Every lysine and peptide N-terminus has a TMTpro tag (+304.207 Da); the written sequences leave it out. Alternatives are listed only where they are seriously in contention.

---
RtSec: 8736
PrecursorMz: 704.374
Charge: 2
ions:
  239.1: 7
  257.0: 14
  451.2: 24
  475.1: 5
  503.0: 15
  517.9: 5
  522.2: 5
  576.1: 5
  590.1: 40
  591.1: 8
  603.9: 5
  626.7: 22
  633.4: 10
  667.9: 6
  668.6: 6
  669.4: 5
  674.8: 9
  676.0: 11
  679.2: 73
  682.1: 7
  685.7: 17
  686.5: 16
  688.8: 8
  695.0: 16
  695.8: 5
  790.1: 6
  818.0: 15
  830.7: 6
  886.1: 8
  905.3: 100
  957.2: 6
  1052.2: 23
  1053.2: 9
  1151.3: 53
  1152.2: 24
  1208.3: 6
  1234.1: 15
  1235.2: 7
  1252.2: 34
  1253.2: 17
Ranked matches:
#1 GLDISDFVTH (0.99)
Modifications: only the fixed ones | Elemental formula: C57[13C]7H99N13[15N]2O20 | Calculated monoisotopic mass: 1406.7366 Da | Bond coverage: 7 of 9 | Source protein: Gp3.2 (3.2, B6V2N5) | Protein positions: 47-56 | Observed mass: 1406.733 Da | Stretches of unproven order: G1-L2, I4-S5
Labelled peaks:
y2 +TH 257.0
y4 +FV 503.0
y7 +ISD 818.0
b2 +GL 475.1
b3 +D 590.1
b5 +IS 790.1
b6 +D 905.3
b7 +F 1052.2
b8 +V 1151.3
b9 +T 1252.2
parent-H2O^2 695.0
b3 isotope 591.1
b7 isotope 1053.2
b8 isotope 1152.2
b9 isotope 1253.2

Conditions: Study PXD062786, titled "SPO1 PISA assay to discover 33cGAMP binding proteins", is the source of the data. The sample was taken from Bacillus phage SPO1. Infected lysate plus ligand (200 µM) heated 48–58 °C; soluble fraction reduced, alkylated, precipitated, trypsin/LysC digested, TMTpro 16-plex labelled, pooled, high-pH fractionated (6); Orbitrap Eclipse with FAIMS, 180-min nanoLC, SPS-MS3 quantification. Recorded for this sample: material: phage-infected cell lysate; extract: soluble protein after heat treatment (PISA); multiplexed conditions: buffer control, 3′3′-cGAMP 200 µM, 3′3′-cGG 200 µM; heat gradient 48–58 °C. Digested with trypsin. The instrument was Orbitrap Eclipse, and the fragmentation method was CID. Expect fragment mass errors of up to 0.5 m/z.